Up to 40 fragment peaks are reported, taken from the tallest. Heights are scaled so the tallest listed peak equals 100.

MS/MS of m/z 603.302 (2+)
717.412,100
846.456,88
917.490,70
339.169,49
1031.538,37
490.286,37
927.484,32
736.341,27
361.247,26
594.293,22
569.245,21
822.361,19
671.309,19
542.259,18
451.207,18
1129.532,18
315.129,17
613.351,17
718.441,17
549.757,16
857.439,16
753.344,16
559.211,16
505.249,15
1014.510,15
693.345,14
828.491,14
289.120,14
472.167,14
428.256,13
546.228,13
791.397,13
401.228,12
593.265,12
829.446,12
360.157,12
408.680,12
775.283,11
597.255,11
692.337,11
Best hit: SSNAENIETIK
Assignment confidence: secure
Elemental formula: C49H84N14O21
Calculated monoisotopic mass: 1204.5935 Da
Share of listed intensity explained: 50%
Observed mass: 1204.589 Da
Residues whose order the peaks leave open: N6-I7, T9-K11
Ion assignments:
  289.120 b3
  315.129 internal NAE
  360.157 b4
  361.247 y3
  472.167 b5-NH3
  490.286 y4
  594.293 prec-H2O++
  717.412 y6
  829.446 y7-NH3
  846.456 y7
  917.490 y8
  1014.510 y9-NH3
  1031.538 y9

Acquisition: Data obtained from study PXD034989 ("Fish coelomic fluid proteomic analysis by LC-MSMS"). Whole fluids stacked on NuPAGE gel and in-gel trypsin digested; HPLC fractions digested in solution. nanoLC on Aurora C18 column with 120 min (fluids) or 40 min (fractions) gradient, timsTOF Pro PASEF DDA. Peptides were produced with trypsin as the protease. MS used: timsTOF Pro.